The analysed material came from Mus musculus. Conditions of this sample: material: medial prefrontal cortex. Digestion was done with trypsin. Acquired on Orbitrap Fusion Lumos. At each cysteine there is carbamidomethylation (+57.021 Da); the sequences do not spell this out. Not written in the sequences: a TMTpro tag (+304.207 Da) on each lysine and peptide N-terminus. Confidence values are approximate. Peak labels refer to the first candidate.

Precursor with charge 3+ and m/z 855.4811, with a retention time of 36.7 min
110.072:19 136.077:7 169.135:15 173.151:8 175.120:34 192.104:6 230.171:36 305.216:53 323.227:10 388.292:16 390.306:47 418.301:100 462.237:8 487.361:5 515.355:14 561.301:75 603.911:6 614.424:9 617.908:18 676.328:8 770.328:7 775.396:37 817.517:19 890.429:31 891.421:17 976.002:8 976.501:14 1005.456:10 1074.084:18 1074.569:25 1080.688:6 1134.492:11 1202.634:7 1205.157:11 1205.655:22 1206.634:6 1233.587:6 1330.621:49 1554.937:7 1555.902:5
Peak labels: 175.12 y1, 305.22 whole tag, 390.31 a1, 418.30 b1, 462.24 y4, 487.36 a2, 515.36 b2, 561.30 y5, 614.42 b3, 617.91 b6++, 676.33 y6, 775.40 y7, 817.52 PVSTK internal, 890.43 y8, 976.00 y15++, 976.50 y15++ isotope, 1005.46 y9, 1134.49 y10, 1330.62 y12
Leading candidate: LPVSTKPVEDDVDVASER (confidence 0.99)
Chemical formula: C99[13C]14H188N24[15N]4O38
Monoisotopic mass: 2563.3990 Da
Cleavages seen: 12 of 17
Observed mass: 2563.421 Da
Stretches of unproven order: S4-K6, P7-V8, A15-E17